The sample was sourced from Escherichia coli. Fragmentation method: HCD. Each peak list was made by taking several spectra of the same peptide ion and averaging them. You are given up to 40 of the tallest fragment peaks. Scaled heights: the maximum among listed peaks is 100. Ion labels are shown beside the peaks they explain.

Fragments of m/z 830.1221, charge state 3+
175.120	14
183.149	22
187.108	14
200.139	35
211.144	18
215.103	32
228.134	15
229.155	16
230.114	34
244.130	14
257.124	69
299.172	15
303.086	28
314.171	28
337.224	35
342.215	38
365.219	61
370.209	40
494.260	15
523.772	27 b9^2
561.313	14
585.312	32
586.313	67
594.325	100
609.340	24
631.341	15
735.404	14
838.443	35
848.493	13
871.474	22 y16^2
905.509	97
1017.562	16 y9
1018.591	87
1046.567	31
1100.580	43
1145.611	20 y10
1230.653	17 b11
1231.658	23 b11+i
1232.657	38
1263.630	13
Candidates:
* RYVITNGNQLAIQNDLLQSLSK (uncertain)